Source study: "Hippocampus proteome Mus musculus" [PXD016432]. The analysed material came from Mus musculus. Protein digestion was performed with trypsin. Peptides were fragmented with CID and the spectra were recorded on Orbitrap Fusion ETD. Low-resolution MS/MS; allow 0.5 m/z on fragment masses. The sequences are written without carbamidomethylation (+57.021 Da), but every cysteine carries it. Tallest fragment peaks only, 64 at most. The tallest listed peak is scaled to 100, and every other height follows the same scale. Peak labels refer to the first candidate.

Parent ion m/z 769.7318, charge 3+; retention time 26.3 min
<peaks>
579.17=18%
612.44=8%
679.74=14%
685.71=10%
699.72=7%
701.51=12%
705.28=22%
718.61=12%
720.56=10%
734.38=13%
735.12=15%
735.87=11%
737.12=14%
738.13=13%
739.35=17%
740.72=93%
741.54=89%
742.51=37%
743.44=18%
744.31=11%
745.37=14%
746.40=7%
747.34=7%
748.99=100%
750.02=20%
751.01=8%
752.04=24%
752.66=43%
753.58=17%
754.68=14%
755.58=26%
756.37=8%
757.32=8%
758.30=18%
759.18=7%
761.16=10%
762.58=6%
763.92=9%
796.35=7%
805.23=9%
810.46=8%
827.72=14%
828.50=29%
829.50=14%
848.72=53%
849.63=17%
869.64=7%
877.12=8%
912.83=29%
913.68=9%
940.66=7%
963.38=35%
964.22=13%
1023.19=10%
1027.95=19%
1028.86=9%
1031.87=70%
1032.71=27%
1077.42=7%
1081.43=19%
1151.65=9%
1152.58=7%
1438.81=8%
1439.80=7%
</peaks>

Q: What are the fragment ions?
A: 579.17 = y11++ or b17+++, 612.44 = b6, 718.61 = y20+++, 740.72 = y14++, 763.92 = precursor-H2O+++, 805.23 = y15++, 810.46 = b8-H2O, 828.50 = b8, 829.50 = b8 isotope, 848.72 = y16++, 869.64 = y8, 912.83 = y17++, 940.66 = y9, 963.38 = y18++, 1027.95 = y19++, 1031.87 = b20++, 1077.42 = y20++, 1081.43 = b21++, 1151.65 = b11, 1152.58 = b11 isotope, 1438.81 = b14, 1439.80 = b14 isotope

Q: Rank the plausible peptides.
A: GPVETKSEPPESEAKPAPTEVK (prob. 0.99)

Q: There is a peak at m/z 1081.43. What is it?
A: The ion b21++ accounts for m/z 1081.43: the first 21 residues (GPVETKSEPPESEAKPAPTEV), charge 2+.